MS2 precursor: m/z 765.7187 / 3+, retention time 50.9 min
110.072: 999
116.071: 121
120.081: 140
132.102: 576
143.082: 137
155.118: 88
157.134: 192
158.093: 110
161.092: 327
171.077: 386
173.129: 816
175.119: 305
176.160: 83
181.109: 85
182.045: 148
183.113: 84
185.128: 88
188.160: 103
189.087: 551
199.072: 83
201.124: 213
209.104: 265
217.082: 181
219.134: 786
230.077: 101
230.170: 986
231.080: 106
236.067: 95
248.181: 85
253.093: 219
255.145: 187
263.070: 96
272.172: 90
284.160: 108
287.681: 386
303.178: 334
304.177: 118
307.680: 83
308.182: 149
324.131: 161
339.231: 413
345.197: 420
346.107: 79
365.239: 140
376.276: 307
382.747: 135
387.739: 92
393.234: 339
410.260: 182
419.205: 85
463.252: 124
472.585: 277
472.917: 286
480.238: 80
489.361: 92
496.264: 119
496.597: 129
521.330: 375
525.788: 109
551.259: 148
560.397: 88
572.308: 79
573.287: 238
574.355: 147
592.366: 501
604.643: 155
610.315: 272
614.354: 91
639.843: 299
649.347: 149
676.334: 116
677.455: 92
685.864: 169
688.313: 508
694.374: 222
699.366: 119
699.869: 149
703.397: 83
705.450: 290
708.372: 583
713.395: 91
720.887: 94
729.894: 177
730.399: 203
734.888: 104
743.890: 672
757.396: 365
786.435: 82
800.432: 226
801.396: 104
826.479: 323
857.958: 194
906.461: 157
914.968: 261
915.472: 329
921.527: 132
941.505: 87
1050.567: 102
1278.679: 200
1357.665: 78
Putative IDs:
1) YK[TMT6plex]AISEELDHALNDM[Oxidation]TSI [near certain]
Molecular formula: C96[13C]4H160N23[15N]O35S
Theoretical neutral mass: 2294.1303 Da
Intensity explained: 40%
Bonds covered: 12 of 17
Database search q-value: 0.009
Neutral mass: 2294.134 Da
Order not shown by the fragments: Y1-K2, S5-E6, L8-D9, N13-D14, M15-T16
What each peak is: 132.102 y1 | 219.134 y2 | 521.330 b2 | 592.366 b3 | 705.450 b4 | 921.527 b6 | 1050.567 b7 | 525.788 b7^2 | 1278.679 b9 | 639.843 b9^2 | 708.372 b10^2 | 743.890 b11^2 | 800.432 b12^2 | 914.968 b14^2 | 201.124 y2-H2O | 574.355 b3-H2O | 287.681 b3-H2O^2 | 387.739 b5-H2O^2 | 699.366 b10-H2O^2 | 734.888 b11-H2O^2 | 906.461 b14-NH3^2 | 677.455 a4 | 324.131 internal DHA | 110.072 immonium H | 230.170 cleaved tag | 699.869 b10-H2O^2 iso1 | 915.472 b14^2 iso1

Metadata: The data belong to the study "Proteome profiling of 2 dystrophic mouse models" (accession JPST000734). Species of origin: Mus musculus. Protease: trypsin. How were the spectra acquired? On Q Exactive, using HCD.